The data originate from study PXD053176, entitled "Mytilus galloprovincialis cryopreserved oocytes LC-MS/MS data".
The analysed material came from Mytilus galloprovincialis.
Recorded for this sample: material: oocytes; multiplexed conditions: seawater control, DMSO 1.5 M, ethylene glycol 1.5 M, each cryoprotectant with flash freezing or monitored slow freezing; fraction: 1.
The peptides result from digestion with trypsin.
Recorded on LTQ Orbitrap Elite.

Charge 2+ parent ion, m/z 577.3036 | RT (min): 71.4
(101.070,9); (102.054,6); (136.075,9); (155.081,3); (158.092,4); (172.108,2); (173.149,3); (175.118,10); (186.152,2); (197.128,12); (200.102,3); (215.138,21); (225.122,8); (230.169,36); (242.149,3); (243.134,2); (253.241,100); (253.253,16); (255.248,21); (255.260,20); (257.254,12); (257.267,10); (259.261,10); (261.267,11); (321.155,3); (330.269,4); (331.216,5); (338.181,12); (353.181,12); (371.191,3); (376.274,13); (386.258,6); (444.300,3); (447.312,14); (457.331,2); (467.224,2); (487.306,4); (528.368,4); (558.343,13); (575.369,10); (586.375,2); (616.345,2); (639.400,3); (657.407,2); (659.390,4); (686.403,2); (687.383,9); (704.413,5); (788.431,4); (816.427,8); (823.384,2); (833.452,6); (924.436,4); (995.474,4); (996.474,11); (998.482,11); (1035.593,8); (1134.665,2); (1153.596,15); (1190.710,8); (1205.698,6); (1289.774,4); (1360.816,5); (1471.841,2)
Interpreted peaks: 175.118 is y1 +R | 338.181 is y2 +Y | 467.224 is y3 +E | 823.384 is y6 +LNE | 331.216 is b1 +[+229.1629]-T | 444.300 is b2 +L | 558.343 is b3 +N | 687.383 is b4 +E | 816.427 is b5 +E | 158.092 is y1-NH3 | 321.155 is y2-NH3 | 659.390 is a4 | 788.431 is a5 | 1153.596 is precursor | 102.054 is imm. E | 136.075 is imm. Y | 230.169 is cleaved tag
Proposed sequence: [+229.1629]-TLNEEYR [fairly high, 90%]
Mods: a TMT 6/10/11-plex tag on the N-terminus
Chemical formula: C47[13C]4H81N12[15N]O17
Theoretical neutral mass: 1152.5978 Da
Precursor mass error: -4.5 ppm
Share of listed intensity explained: 25%
Cleavages seen: 6 of 6
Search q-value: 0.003
Organism: Mytilus galloprovincialis
Residues the ladder does not order: none